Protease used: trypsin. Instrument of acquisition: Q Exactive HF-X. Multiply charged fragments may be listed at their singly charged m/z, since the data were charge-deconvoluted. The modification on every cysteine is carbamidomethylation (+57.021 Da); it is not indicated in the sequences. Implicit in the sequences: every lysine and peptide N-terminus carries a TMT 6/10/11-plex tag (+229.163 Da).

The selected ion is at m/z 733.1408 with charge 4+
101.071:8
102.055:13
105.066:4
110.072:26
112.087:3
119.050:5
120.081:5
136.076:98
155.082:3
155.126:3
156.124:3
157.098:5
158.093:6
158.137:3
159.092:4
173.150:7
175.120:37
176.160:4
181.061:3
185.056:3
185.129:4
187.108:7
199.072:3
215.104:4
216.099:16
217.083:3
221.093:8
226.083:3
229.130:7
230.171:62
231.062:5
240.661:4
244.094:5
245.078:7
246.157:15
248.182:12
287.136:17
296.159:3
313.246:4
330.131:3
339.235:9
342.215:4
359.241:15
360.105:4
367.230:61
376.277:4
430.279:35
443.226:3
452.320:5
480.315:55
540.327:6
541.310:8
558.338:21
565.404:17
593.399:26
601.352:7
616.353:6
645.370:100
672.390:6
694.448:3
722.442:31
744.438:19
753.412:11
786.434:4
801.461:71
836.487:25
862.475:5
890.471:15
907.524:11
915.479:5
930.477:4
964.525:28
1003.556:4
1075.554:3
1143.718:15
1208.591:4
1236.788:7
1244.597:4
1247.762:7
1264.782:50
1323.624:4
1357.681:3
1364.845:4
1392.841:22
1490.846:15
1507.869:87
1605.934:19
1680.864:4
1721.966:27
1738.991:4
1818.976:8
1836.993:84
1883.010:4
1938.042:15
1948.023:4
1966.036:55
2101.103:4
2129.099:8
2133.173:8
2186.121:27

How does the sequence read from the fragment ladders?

Neutral precursor mass: 2928.534 Da, from m/z 733.1408 at charge 4+.

Take water plus a proton (19.018) as the start and read the y series from the C-terminus:
y1 175.120: +156.102 = R
y2 246.157: +71.037 = A
y3 359.241: +113.084 = L/I
y4 430.279: +71.038 = A
y5 558.338: +128.059 = Q
y6 645.370: +87.032 = S
y7 744.438: +99.068 = V
y8 801.461: +57.023 = G
y9 964.525: +163.064 = Y
y11 1208.591: +244.066 = a gap consistent with D + E
y12 1323.624: +115.033 = D
Last y ion to whole peptide (MH+): 1605.92 = a gap (residues unknown)

b fragments, read from the N-terminus, starting with one proton (1.007):
b1 367.230: +366.223 = H with the terminal +229.16
b2 480.315: +113.085 = L/I
b3 593.399: +113.084 = L/I
b4 722.442: +129.043 = E
b5 836.487: +114.045 = N
b6 907.524: +71.037 = A
b7 1264.782: +357.258 = K(+229.16)
b8 1392.841: +128.059 = Q
b9 1507.869: +115.028 = D
b11 1721.966: +214.097 = a gap consistent with D + V
b12 1836.993: +115.027 = D
b13 1966.036: +129.043 = E
b14 2129.099: +163.063 = Y
b15 2186.121: +57.022 = G

Joining the ladders at b 1507.869 and y 1323.624: 99.06 = V

We match the spectrum to HIIENAKQDVDDEYGVSQALAR, calculated mass 2928.535 Da. Note that the steps do not separate L from I.

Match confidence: very strong, 99%
Annotated peaks:
645.370: y6
136.076: Y immonium
1507.869: b9
1836.993: b12
801.461: y8
230.171: whole tag
367.230: b1
480.315: b2
1966.036: b13
1264.782: b7
175.120: y1
430.279: y4
722.442: b4
964.525: y9
1721.966: b11
2186.121: b15
593.399: b3
110.072: H immonium
836.487: b5
1392.841: b8
558.338: y5
744.438: y7
565.404: a3
287.136: internal SQA
216.099: internal SQ
1490.846: b9-NH3
1938.042: a13
246.157: y2
359.241: y3
102.055: E immonium
907.524: b6
339.235: a1
1818.976: b12-H2O
101.071: Q immonium
541.310: y5-NH3
2129.099: b14
221.093: internal YG
229.130: y2-NH3
187.108: internal VS
1247.762: b7-NH3
1236.788: a7
245.078: internal DE
601.352: internal KQD
672.390: internal ENAK
158.093: y1-NH3
244.094: internal EN
452.320: a2
231.062: internal DD
157.098: internal GV
1364.845: a8
240.661: b2^2+
360.105: internal DDE
185.129: internal AL
1948.023: b13-H2O
342.215: y3-NH3
1323.624: y12
215.104: internal DV
1208.591: y11
2101.103: a14
112.087: R-NH3 immonium
217.083: internal DE-CO
694.448: a4
330.131: internal DVD
226.083: internal EN-H2O
1075.554: y10-H2O